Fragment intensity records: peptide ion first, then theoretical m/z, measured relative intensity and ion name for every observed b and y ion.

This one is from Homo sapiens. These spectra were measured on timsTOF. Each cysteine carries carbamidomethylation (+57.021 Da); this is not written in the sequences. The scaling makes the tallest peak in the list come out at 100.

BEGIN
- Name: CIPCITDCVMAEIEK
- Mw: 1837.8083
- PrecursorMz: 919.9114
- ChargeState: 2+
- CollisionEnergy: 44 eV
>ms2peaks
1. Mz:274.122; h:43; ann:b2
2. Mz:276.155; h:42; ann:y2
3. Mz:371.175; h:55; ann:b3
4. Mz:389.239; h:100; ann:y3
5. Mz:518.282; h:45; ann:y4
6. Mz:589.319; h:41; ann:y5
7. Mz:644.289; h:40; ann:b5
8. Mz:720.360; h:48; ann:y6
9. Mz:745.337; h:87; ann:b6
10. Mz:819.428; h:24; ann:y7
11. Mz:979.459; h:62; ann:y8
12. Mz:1094.486; h:19; ann:y9
13. Mz:1195.533; h:31; ann:y10
14. Mz:1308.617; h:32; ann:y11
15. Mz:1565.701; h:38; ann:y13
END

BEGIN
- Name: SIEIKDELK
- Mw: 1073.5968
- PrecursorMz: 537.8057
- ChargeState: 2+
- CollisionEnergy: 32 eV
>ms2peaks
1. Mz:330.166; h:39; ann:b3
2. Mz:389.239; h:24; ann:y3
3. Mz:443.250; h:22; ann:b4
4. Mz:504.266; h:74; ann:y4
5. Mz:632.361; h:100; ann:y5
6. Mz:686.372; h:32; ann:b6
7. Mz:745.445; h:61; ann:y6
8. Mz:815.415; h:15; ann:b7
9. Mz:874.488; h:63; ann:y7
END

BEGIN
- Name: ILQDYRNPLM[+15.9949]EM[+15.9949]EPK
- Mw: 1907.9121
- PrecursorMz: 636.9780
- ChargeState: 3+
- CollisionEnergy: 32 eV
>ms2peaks
1. Mz:455.206; h:54; ann:y7^2
2. Mz:720.336; h:42; ann:y11^2
3. Mz:777.850; h:51; ann:y12^2
4. Mz:833.384; h:61; ann:b13^2
5. Mz:841.879; h:100; ann:y13^2
6. Mz:898.421; h:78; ann:y14^2
7. Mz:903.468; h:41; ann:b7
8. Mz:1000.521; h:25; ann:b8
9. Mz:1260.641; h:37; ann:b10
END

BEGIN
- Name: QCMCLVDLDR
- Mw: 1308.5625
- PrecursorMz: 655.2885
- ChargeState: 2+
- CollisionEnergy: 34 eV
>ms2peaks
1. Mz:403.230; h:62; ann:y3
2. Mz:420.137; h:65; ann:b3
3. Mz:518.257; h:91; ann:y4
4. Mz:580.168; h:31; ann:b4
5. Mz:617.325; h:60; ann:y5
6. Mz:730.409; h:41; ann:y6
7. Mz:890.440; h:68; ann:y7
8. Mz:907.347; h:20; ann:b7
9. Mz:1021.481; h:100; ann:y8
10. Mz:1181.511; h:39; ann:y9
END

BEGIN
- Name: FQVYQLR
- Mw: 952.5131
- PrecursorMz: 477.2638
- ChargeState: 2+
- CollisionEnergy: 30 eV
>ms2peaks
1. Mz:276.134; h:13; ann:b2
2. Mz:375.203; h:5; ann:b3
3. Mz:416.262; h:28; ann:y3
4. Mz:579.325; h:36; ann:y4
5. Mz:678.393; h:100; ann:y5
6. Mz:806.452; h:13; ann:y6
END

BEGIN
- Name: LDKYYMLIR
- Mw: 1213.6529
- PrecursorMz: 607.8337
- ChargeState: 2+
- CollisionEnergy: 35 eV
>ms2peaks
1. Mz:357.213; h:18; ann:b3
2. Mz:401.287; h:16; ann:y3
3. Mz:520.277; h:24; ann:b4
4. Mz:532.328; h:14; ann:y4
5. Mz:683.340; h:24; ann:b5
6. Mz:695.391; h:92; ann:y5
7. Mz:814.380; h:10; ann:b6
8. Mz:858.454; h:100; ann:y6
9. Mz:986.549; h:21; ann:y7
10. Mz:1101.576; h:22; ann:y8
END

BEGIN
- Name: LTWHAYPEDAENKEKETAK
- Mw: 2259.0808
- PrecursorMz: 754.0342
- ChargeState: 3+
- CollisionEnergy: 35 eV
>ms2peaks
1. Mz:319.198; h:47; ann:y3
2. Mz:401.218; h:52; ann:b3
3. Mz:474.261; h:62; ann:y8^2
4. Mz:538.277; h:26; ann:b4
5. Mz:557.254; h:35; ann:b9^2
6. Mz:574.301; h:37; ann:y10^2
7. Mz:576.335; h:20; ann:y5
8. Mz:609.314; h:28; ann:b5
9. Mz:657.293; h:55; ann:b11^2
10. Mz:744.862; h:100; ann:y13^2
11. Mz:772.378; h:55; ann:b6
12. Mz:826.394; h:51; ann:y14^2
13. Mz:861.913; h:43; ann:y15^2
14. Mz:869.430; h:5; ann:b7
15. Mz:930.442; h:43; ann:y16^2
16. Mz:947.516; h:44; ann:y8
17. Mz:1023.482; h:29; ann:y17^2
18. Mz:1074.006; h:39; ann:y18^2
19. Mz:1076.558; h:10; ann:y9
20. Mz:1113.500; h:22; ann:b9
21. Mz:1313.580; h:40; ann:b11
END

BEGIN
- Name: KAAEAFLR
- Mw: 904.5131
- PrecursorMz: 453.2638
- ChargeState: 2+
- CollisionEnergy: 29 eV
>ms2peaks
1. Mz:271.176; h:19; ann:b3
2. Mz:435.271; h:17; ann:y3
3. Mz:471.256; h:23; ann:b5
4. Mz:506.309; h:24; ann:y4
5. Mz:618.325; h:32; ann:b6
6. Mz:635.351; h:7; ann:y5
7. Mz:706.388; h:51; ann:y6
8. Mz:777.425; h:100; ann:y7
END

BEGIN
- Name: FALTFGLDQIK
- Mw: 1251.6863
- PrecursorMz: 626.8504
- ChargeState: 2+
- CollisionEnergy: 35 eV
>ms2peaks
1. Mz:219.113; h:61; ann:b2
2. Mz:260.197; h:66; ann:y2
3. Mz:332.197; h:78; ann:b3
4. Mz:388.255; h:32; ann:y3
5. Mz:433.245; h:36; ann:b4
6. Mz:503.282; h:46; ann:y4
7. Mz:616.366; h:23; ann:y5
8. Mz:637.334; h:24; ann:b6
9. Mz:673.388; h:85; ann:y6
10. Mz:820.456; h:43; ann:y7
11. Mz:921.504; h:100; ann:y8
12. Mz:1034.588; h:47; ann:y9
13. Mz:1105.625; h:30; ann:y10
END